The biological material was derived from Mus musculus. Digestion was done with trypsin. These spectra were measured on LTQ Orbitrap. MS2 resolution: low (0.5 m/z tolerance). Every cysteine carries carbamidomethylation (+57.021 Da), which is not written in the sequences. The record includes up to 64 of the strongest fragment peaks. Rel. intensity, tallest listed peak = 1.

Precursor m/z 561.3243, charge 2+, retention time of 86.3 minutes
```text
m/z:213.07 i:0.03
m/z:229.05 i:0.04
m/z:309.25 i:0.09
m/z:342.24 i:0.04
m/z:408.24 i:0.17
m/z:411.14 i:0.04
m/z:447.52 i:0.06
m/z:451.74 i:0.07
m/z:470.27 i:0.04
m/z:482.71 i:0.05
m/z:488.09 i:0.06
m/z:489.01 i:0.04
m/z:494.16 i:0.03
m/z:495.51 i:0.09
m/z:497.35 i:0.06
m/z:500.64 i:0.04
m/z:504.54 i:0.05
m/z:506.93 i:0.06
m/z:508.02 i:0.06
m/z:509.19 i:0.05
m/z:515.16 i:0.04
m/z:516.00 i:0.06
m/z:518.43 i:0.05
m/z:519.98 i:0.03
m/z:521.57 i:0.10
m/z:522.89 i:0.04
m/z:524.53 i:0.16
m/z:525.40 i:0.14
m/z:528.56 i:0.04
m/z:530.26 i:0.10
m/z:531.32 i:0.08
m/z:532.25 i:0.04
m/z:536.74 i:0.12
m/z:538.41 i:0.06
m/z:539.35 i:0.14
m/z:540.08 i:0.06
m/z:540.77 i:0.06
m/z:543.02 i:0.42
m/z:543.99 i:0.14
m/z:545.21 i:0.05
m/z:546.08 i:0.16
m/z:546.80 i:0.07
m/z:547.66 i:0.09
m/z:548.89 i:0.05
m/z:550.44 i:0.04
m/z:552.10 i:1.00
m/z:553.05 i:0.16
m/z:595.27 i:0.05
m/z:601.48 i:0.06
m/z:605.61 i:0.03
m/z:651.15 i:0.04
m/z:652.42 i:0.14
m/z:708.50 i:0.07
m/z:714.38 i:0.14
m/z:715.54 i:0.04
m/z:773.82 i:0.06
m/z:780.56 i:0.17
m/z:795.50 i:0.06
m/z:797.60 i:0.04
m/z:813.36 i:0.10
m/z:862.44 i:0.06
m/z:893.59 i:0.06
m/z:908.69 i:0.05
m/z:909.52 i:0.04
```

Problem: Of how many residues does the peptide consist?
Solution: 9 residues in total.

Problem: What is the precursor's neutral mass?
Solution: First m/z − 1.00728, then × 2: 1120.634 Da.

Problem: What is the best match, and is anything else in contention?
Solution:
- DLIQMLVQR(+6.02): 99%

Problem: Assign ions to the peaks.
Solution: 229.05 is b2, 309.25 is y2, 342.24 is b3, 408.24 is y3, 470.27 is b4, 521.57 is y4, 552.10 is prec-H2O 2+, 601.48 is b5, 652.42 is y5, 714.38 is b6, 715.54 is b6 isotope, 780.56 is y6, 795.50 is b7-H2O, 813.36 is b7, 893.59 is y7

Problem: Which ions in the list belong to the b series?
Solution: b2, b3, b4, b5, b6 and b7.

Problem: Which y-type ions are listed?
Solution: y2, y3, y4, y5, y6 and y7.

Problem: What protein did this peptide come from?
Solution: DNA topoisomerase 2-beta (Top2b, Q64511), residues 1081 to 1089.